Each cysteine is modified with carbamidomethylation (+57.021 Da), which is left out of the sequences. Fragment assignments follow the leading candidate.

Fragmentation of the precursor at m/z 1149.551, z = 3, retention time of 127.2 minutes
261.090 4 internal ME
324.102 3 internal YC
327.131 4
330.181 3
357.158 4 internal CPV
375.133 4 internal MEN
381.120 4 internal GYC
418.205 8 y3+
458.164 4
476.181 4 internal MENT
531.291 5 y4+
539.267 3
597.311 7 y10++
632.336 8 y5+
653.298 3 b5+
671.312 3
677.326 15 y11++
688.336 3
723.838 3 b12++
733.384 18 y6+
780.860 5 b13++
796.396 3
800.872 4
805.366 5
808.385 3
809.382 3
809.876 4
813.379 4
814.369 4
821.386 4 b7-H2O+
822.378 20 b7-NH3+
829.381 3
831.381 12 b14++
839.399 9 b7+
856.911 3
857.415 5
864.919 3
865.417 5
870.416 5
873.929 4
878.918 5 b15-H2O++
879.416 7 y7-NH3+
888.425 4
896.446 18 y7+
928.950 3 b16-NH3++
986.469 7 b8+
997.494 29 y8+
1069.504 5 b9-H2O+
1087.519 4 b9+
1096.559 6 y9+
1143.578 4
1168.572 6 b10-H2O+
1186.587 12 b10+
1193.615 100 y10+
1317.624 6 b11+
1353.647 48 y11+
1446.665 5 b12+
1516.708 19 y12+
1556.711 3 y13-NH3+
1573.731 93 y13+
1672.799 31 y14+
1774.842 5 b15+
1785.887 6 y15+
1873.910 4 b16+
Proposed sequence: TK(+43.01)HENSVFTVMENTLVGYCPVTYTTLNER, probability 80%; or (+43.01)-TKHENSVFTVMENTLVGYCPVTYTTLNER, probability 5%
Too few site-determining ions to place the modification firmly.
Protein: Vitellogenin (NEMVEDRAFT_v1g205229, A7S177)

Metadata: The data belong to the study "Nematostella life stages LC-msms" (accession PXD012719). Biological source: Nematostella vectensis. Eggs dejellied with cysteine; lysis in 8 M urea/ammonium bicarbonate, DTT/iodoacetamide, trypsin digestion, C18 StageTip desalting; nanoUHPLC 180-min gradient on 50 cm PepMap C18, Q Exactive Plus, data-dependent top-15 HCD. Enzyme used for proteolysis: trypsin. Dissociation method: HCD.